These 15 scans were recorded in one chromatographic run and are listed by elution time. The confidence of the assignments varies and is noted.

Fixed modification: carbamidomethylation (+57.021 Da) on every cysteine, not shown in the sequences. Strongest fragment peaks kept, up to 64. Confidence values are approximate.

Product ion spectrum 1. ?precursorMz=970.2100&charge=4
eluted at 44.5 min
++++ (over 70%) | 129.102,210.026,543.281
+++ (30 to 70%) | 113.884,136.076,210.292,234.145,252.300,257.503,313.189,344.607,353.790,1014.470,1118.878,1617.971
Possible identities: {"SPKEAEADLSFDSYHSTQTDLGPSLGKPGETSPPDSK via the M+2 peak": "low, 55%"}
Peak assignments: y(1)-H2O (129.102), Imm-Y (136.076), y(2) (234.145), b(3) (313.189), y(5) (543.281), y(10) (1014.470)

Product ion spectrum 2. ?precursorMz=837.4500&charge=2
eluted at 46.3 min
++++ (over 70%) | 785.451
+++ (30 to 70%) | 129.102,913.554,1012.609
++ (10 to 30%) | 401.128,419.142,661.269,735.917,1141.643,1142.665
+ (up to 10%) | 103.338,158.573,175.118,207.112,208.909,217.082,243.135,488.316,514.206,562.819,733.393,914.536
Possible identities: {"SDSELEVKPAESLLR via the M+1 peak": "high, 99%"}
Organism: Homo sapiens
Peak assignments: y(1) (175.118), internal SE (217.082), internal EL (243.135), b(4)-H2O (401.128), b(4) (419.142), y(4) (488.316), b(5)-H2O (514.206), y(10)-NH3^2+ (562.819), b(6) (661.269), y(13)^2+ (735.917), y(7) (785.451), y(8) (913.554), y(9) (1012.609), y(10) (1141.643)

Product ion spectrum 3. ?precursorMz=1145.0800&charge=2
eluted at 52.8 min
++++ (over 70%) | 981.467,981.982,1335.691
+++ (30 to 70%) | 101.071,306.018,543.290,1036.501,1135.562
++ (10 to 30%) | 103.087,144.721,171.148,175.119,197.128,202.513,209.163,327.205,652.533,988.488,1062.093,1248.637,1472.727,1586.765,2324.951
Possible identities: {"VVQPMFNHSIFTSAVSPAAER via the M+1 peak": "fairly high, 90%"}
Peak assignments: Imm-Q (101.071), a(2) (171.148), y(1) (175.119), b(3) (327.205), y(5) (543.290), y(18)^2+ (981.467), y(10) (988.488), y(19)-H2O^2+ (1036.501), y(11) (1135.562), y(12) (1248.637), y(13) (1335.691), y(14) (1472.727), y(15) (1586.765)

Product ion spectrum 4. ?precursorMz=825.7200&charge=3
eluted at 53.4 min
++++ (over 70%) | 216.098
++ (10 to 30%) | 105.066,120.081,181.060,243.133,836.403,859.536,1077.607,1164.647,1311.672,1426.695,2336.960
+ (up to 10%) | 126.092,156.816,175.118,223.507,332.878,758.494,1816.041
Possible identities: {"SQIEETDNMDFSSMTLTQIKR via the M+1 peak": "medium, 80%", "SQIEETDN(+0.98)MDFSSMTLTQIKR": "very low, 10%"}
The 1 Da shift has two readings: isotope or deamidation.
Organism: Homo sapiens
Peak assignments under the best match: Imm-F (120.081), y(1) (175.118), b(2) (216.098), internal IE (243.133), y(6) (758.494), y(14)^2+ (836.403), y(7) (859.536), y(9) (1077.607), y(10) (1164.647)

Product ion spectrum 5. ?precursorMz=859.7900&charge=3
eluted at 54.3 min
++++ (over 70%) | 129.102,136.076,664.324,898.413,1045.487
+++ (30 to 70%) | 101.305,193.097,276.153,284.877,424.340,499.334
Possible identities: {"KIVKDVLEGYNGTIFAYGQTSSGK via the M+2 peak": "low, 45%", "KIVKDVLEGYN(+0.98)GTIFAYGQTSSGK via the M+1 peak": "very low, 15%"}
The 1 Da shift has two readings: isotope or deamidation.
Peak assignments under the best match: y(1)-H2O (129.102), Imm-Y (136.076), y(7) (664.324), y(9) (898.413), y(10) (1045.487)

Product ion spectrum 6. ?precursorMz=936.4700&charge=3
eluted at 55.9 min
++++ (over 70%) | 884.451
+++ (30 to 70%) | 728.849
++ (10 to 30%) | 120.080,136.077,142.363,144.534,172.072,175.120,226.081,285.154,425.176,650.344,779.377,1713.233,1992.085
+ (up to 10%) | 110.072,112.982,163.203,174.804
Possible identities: {"GNILNLNGAGDPLTPGYPANEYAYRR via the M+1 peak": "low, 40%", "GNILNLN(+0.98)GAGDPLTPGYPANEYAYRR": "very low, 15%"}
The 1 Da shift has two readings: isotope or deamidation.
Peak assignments under the best match: Imm-Y (136.077), b(2) (172.072), y(1) (175.120), b(3) (285.154), y(12)^2+ (728.849), y(13)^2+ (779.377), y(15)^2+ (884.451)

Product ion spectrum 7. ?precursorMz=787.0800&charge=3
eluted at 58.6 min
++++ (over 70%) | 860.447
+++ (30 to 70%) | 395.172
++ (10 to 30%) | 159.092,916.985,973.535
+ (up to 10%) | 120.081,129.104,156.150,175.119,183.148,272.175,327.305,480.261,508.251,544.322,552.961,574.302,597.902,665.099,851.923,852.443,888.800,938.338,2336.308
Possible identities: {"EPWLLPSQHNDIIRDALGQR via the M+1 peak": "fairly high, 90%"}
Organism: Homo sapiens
Peak assignments: Imm-W (159.092), y(1) (175.119), b(3)-H2O (395.172), b(4)-H2O (508.251), y(5) (544.322), y(15)^2+ (860.447), y(16)^2+ (916.985), y(17)^2+ (973.535)

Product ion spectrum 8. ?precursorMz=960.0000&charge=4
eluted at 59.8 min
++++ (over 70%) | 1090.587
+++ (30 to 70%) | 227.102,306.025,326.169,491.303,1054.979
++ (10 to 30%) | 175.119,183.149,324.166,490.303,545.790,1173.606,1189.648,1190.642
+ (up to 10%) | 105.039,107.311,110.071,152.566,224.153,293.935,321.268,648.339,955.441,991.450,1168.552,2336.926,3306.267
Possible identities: {"SVHPNLPSDKSQDATSSSAAQPEVIVVPLYLVNTDR via the M+2 peak": "low, 60%"}
Peak assignments: Imm-H (110.071), y(1) (175.119), internal PE (227.102), b(3) (324.166), internal PEV (326.169), y(9)^2+ (545.790), b(6) (648.339), b(19)^2+ (955.441), b(21)^2+ (1054.979), y(9) (1090.587), y(10) (1189.648), y(10) isotope (1190.642)

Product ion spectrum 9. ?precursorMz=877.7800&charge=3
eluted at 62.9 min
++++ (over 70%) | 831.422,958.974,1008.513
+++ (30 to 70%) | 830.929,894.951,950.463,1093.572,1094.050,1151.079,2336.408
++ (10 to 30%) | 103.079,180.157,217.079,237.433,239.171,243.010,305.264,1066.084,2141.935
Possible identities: {"TDLDGLVQQGYQSLNDIPDRVQR via the M+1 peak": "fairly high, 90%"}
Organism: Homo sapiens
Peak assignments: b(2) (217.079), y(14)^2+ (830.929), y(15)^2+ (894.951), y(16)-NH3^2+ (950.463), y(16)^2+ (958.974), y(17)^2+ (1008.513), y(19)^2+ (1093.572), y(20)^2+ (1151.079)

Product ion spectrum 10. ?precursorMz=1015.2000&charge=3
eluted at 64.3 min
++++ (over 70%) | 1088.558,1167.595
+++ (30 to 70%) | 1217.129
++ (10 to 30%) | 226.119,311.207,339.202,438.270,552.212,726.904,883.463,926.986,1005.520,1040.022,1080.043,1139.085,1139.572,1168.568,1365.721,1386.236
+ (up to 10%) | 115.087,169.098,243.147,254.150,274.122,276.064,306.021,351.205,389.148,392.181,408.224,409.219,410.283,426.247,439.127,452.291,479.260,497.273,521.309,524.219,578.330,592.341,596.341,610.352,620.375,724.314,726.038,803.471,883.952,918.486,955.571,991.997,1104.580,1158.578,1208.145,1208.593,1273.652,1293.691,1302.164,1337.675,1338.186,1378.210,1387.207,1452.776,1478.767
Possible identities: {"ASLPAGLVGTPPESPSEPREDVLGFLPGPR via the M+1 peak": "fairly high, 90%"}
Organism: Homo sapiens
Peak assignments: internal PA (169.098), internal PAG (226.119), b(3)-H2O (254.150), internal LPAG (339.202), b(4)-H2O (351.205), y(4)-NH3 (409.219), y(4) (426.247), internal PAGLV (438.270), b(6)-H2O (479.260), b(6) (497.273), b(7)-H2O (592.341), b(7) (610.352), y(13)^2+ (726.904), y(16)^2+ (883.463), y(17)-NH3^2+ (918.486), y(17)^2+ (926.986), y(9) (955.571), y(19)^2+ (1040.022), y(20)-NH3^2+ (1080.043), y(20)^2+ (1088.558), y(21)^2+ (1139.085), y(22)-H2O^2+ (1158.578), y(22)^2+ (1167.595), y(23)-NH3^2+ (1208.593), y(23)^2+ (1217.129), y(24)^2+ (1273.652), y(25)^2+ (1302.164), y(26)^2+ (1337.675), y(26)^2+ isotope (1338.186), b(28)^2+ (1386.236), y(13) (1452.776)

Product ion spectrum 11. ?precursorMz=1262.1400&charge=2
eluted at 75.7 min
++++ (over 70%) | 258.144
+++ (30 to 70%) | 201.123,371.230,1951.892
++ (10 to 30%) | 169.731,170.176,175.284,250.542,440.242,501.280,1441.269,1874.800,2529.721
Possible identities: {"SIGLLSPDFQEDNETEINFLLK via the M+1 peak": "low, 50%"}
Peak assignments: b(2) (201.123), b(3) (258.144), b(4) (371.230), y(16) (1951.892)

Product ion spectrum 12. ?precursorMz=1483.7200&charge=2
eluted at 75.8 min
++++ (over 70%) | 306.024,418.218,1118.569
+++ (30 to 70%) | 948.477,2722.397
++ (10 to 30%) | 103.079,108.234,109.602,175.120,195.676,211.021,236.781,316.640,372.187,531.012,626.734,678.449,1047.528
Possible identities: {"ISGNLDSPEGGFDAIM(+15.99)QVAVCGSLIGWR via the M+1 peak": "low, 55%"}
Peak assignments: y(1) (175.120), b(4) (372.187), y(3) (418.218), y(8) (948.477), y(9) (1047.528), y(10) (1118.569)

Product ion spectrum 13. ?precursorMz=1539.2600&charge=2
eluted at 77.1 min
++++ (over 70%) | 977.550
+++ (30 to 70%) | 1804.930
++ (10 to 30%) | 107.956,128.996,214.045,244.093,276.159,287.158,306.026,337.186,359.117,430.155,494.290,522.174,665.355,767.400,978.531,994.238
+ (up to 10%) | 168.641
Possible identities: {"NEDACPVGTVSAAPWGSSSILPISWAYIK via the M+1 peak": "fairly high, 90%"}
Organism: Homo sapiens
Peak assignments: b(2) (244.093), b(3) (359.117), b(4) (430.155), y(4) (494.290), y(6) (767.400), y(8) (977.550), y(16) (1804.930)

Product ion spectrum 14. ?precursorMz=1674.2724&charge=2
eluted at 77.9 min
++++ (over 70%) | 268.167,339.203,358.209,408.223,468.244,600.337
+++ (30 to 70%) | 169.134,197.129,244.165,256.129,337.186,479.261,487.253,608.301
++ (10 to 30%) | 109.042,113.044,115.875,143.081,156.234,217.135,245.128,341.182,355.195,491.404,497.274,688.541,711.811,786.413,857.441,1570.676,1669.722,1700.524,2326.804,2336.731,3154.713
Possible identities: {"SAPVAAEPFLSGTSSNYVEEMYCAWLENPK": "fairly high, 90%"}
Organism: Homo sapiens
Specificity: one end was not made by the enzyme
Peak assignments: internal AA (143.081), internal PV-CO (169.134), internal PV (197.129), internal PF-CO (217.135), y(2) (244.165), internal PF (245.128), b(3) (256.129), internal APV (268.167), b(4)-H2O (337.186), internal APVA (339.203), y(3)-NH3 (341.182), b(4) (355.195), y(3) (358.209), b(5)-H2O (408.223), internal PVAAE (468.244), b(6)-H2O (479.261), y(4) (487.253), b(6) (497.274), y(5) (600.337), b(7)-H2O (608.301), y(6) (786.413), y(7) (857.441)

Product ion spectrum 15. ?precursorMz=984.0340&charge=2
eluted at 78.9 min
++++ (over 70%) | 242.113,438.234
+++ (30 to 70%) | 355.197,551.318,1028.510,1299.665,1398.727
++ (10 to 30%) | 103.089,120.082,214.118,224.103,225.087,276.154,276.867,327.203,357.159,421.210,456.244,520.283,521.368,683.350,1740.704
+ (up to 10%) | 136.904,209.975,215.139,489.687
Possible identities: {"(+42.01)-QALTIVGTLPFTYMLEK": "fairly high, 90%"}
Organism: Homo sapiens
Peak assignments: Imm-F (120.082), a(2) (214.118), internal LT (215.139), b(2)-H2O (224.103), b(2)-NH3 (225.087), b(2) (242.113), y(2) (276.154), a(3) (327.203), b(3) (355.197), b(4)-H2O (438.234), b(4) (456.244), y(4) (520.283), b(5)-H2O (551.318), y(8) (1028.510), y(11) (1299.665), y(12) (1398.727)

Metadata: The sample comes from Homo sapiens. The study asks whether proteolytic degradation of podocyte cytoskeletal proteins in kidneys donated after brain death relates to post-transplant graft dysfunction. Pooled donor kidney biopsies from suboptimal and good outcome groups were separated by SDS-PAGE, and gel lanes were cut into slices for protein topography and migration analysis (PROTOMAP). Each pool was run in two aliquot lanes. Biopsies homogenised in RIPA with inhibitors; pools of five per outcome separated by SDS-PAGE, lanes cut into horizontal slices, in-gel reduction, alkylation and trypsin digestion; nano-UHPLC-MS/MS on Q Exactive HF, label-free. Sample details: run type: fraction series; material: kidney cortex biopsy, pooled; fraction: gel slice 07. The digesting enzyme was trypsin. Spectrometer: Q Exactive HF.